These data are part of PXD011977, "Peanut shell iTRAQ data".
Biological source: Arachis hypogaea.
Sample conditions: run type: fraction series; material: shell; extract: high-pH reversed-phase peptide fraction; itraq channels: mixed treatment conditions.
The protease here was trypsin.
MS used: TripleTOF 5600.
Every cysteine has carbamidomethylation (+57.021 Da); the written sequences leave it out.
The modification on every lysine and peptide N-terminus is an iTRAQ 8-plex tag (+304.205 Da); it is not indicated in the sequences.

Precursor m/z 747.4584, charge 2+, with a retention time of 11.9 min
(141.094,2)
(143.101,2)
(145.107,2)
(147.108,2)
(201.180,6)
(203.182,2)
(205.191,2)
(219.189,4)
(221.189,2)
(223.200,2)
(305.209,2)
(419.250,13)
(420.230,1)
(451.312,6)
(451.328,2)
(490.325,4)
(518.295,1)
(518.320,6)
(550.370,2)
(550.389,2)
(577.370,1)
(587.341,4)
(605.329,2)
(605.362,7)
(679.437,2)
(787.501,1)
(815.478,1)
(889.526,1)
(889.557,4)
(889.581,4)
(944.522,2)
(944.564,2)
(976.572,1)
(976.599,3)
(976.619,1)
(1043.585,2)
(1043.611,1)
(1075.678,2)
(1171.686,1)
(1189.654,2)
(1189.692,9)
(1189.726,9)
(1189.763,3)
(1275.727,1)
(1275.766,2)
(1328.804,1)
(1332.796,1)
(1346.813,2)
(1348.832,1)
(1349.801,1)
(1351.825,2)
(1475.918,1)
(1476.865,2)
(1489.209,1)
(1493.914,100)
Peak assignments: 451.31 [y1 +K] | 550.39 [y2 +V] | 679.44 [y3 +E] | 889.56 [y5 +PI] | 976.60 [y6 +S] | 1075.68 [y7 +V] | 419.25 [b1 +N] | 518.32 [b2 +V] | 605.36 [b3 +S] | 815.48 [b5 +PI] | 944.52 [b6 +E] | 1043.61 [b7 +V] | 587.34 [b3-H2O] | 490.33 [a2] | 577.37 [a3] | 787.50 [a5] | 1493.91 [precursor] | 305.21 [cleaved tag]
Top hit: NVSPIEVK
Confidence: confident, 99%
Calculated mass: 1492.9075 Da
Error: -3.5 ppm
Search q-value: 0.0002
Observed mass: 1492.902 Da
Stretches of unproven order: P4-I5